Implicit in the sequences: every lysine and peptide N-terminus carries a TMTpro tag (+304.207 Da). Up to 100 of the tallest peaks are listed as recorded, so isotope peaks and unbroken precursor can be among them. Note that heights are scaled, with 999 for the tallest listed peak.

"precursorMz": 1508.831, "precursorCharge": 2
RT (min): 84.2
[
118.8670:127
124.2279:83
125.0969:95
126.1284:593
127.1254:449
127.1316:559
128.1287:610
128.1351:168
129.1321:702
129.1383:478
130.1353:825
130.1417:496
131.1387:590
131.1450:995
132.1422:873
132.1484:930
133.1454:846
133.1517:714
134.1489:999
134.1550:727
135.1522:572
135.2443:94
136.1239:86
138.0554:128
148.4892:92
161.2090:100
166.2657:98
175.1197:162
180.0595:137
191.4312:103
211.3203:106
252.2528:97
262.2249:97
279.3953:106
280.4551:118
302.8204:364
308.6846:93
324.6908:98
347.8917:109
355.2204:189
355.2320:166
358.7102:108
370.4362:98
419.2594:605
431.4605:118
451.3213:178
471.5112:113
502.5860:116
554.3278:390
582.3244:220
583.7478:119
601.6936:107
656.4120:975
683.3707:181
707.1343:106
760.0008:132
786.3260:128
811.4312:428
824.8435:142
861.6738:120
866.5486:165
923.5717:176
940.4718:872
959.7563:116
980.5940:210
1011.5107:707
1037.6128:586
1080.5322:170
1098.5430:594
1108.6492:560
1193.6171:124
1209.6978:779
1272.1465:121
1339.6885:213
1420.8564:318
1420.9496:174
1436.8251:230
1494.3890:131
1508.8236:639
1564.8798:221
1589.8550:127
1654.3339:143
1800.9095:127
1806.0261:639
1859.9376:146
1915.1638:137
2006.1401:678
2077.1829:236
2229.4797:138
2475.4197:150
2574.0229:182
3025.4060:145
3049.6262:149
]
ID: NYTQEASLGALQNLTAGGGPIPTLVAR
Conf.: 0.99
Could also be: none found
Molecular formula: C126[13C]7H219N35[15N]2O42
Matched intensity: 78%
Bonds covered: 19 of 26
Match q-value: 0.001
Source protein: Plakophilin-2 (Pkp2, Q9CQ73)
Location: 610-636
Measured neutral mass: 3015.647 Da
Order not fixed by the main ion series: G9-A10, N13-L14, P20-I21, P22-A26
Marked peaks: 175.1197 [y1 +R]; 656.4120 [y6]; 866.5486 [y8 +PI]; 923.5717 [y9 +G]; 980.5940 [y10 +G]; 1037.6128 [y11 +G]; 1108.6492 [y12 +A]; 1209.6978 [y13 +T]; 1436.8251 [y15 +NL]; 1564.8798 [y16 +Q]; 1806.0261 [y19 +GAL]; 2006.1401 [y21 +SL]; 2077.1829 [y22 +A]; 419.2594 [b1 +N]; 582.3244 [b2 +Y]; 683.3707 [b3 +T]; 811.4312 [b4 +Q]; 940.4718 [b5 +E]; 1011.5107 [b6 +A]; 1098.5430 [b7 +S]; 1339.6885 [b10 +LGA]; 1080.5322 [b7-H2O]; 1193.6171 [b8-H2O]; 554.3278 [a2]; 1508.8236 [precursor^2+]; 126.1284 [tag reporter]; 127.1254 [tag reporter]; 127.1316 [tag reporter]; 128.1287 [tag reporter]; 128.1351 [tag reporter]; 129.1321 [tag reporter]; 129.1383 [tag reporter]; 130.1353 [tag reporter]; 130.1417 [tag reporter]; 131.1387 [tag reporter]; 131.1450 [tag reporter]; 132.1422 [tag reporter]; 132.1484 [tag reporter]; 133.1454 [tag reporter]; 133.1517 [tag reporter]; 134.1489 [tag reporter]; 134.1550 [tag reporter]; 135.1522 [tag reporter]

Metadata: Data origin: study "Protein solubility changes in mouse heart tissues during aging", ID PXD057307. The material is from Mus musculus. Experimental condition: material: heart tissue; fraction: 31. The proteins underwent trypsin digestion. Mass spectrometer: Q Exactive HF. Fragmentation method: HCD.